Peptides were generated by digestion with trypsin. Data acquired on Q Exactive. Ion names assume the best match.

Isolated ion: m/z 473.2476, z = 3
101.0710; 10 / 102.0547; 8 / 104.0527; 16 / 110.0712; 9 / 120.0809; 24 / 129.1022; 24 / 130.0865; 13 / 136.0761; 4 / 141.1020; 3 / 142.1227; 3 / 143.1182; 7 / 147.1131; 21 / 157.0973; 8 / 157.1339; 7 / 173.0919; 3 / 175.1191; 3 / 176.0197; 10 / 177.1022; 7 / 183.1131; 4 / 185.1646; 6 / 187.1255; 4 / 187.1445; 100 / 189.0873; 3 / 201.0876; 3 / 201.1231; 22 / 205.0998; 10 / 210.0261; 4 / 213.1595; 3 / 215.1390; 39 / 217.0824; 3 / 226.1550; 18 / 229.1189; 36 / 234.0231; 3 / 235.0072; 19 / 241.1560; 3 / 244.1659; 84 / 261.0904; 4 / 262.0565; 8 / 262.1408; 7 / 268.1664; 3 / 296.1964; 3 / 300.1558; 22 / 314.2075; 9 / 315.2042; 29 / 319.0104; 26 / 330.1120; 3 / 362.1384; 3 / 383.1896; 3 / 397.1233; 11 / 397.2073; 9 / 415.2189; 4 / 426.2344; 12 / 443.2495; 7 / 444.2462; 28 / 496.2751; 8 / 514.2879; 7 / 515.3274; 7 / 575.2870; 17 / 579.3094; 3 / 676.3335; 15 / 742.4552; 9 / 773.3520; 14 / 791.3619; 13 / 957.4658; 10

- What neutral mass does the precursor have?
  1416.721 Da, calculated as (m/z − 1.00728) × 3.

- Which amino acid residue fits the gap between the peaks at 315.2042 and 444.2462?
  Difference 129.0420, in line with glutamate (E) (residue mass 129.0426).

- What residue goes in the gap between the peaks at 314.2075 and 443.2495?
  The match is glutamate (E): gap 129.0420, residue mass 129.0426.

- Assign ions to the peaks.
  147.1131,y1 +K
244.1659,y2 +P
315.2042,y3 +A
444.2462,y4 +E
575.2870,y5 +M
676.3335,y6 +T
791.3619,y7 +D
215.1390,b2 +TL
314.2075,b3 +V
443.2495,b4 +E
514.2879,b5 +A
129.1022,y1-H2O
130.0865,y1-NH3
226.1550,y2-H2O
426.2344,y4-H2O
773.3520,y7-H2O
957.4658,y9-H2O
296.1964,b3-H2O
496.2751,b5-H2O
187.1445,a2
173.0919,internal-EA-CO
185.1646,internal-LV-CO
189.0873,internal-DT-CO
201.0876,internal-EA
201.1231,internal-VE-CO
213.1595,internal-LV
217.0824,internal-DT
229.1189,internal-VE
261.0904,internal-ME
300.1558,internal-VEA
362.1384,internal-TME
102.0547,imm E
104.0527,imm M

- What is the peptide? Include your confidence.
  TLVEALDTMEAPK
Est. probability: 99%

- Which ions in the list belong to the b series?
  b2, b3, b4 and b5.